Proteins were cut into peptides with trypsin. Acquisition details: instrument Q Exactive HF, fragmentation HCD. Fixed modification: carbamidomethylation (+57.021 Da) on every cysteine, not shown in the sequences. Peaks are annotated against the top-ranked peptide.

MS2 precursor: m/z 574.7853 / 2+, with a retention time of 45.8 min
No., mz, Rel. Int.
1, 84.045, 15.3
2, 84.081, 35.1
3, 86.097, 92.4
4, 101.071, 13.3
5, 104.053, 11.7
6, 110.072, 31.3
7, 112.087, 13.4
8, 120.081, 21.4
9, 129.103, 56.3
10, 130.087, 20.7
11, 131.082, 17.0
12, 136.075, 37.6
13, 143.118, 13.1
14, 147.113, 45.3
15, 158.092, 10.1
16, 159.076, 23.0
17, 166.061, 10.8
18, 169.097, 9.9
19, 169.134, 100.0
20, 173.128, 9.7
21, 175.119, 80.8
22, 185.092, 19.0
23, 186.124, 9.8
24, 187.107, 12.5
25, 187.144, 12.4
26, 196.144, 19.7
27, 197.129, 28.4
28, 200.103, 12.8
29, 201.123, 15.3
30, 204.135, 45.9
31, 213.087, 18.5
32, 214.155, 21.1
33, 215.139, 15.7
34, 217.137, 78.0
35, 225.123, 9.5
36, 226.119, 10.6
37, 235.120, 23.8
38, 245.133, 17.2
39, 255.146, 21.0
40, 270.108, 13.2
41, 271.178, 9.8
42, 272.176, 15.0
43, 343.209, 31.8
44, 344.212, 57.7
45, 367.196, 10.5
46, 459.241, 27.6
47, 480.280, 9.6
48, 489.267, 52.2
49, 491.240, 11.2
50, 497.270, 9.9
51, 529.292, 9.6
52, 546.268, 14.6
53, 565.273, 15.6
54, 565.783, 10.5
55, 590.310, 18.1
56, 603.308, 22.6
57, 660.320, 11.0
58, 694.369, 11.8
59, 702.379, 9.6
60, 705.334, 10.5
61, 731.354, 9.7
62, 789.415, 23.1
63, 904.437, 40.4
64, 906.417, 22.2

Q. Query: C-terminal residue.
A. K = lysine.

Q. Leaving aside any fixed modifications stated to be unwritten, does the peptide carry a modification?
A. No, none.

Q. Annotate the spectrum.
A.
147.113	y1 +K
204.135	y2 +G
489.267	y5 +PST
603.308	y6 +N
702.379	y7 +V
789.415	y8 +S
904.437	y9 +D
245.133	b2 +LM
129.103	y1-H2O
130.087	y1-NH3
186.124	y2-H2O
187.107	y2-NH3
217.137	a2
565.783	precursor-H2O++
84.081	immonium K-NH3
86.097	immonium L/I
104.053	immonium M

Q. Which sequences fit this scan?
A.
* LMDSVNPSTGK [0.99]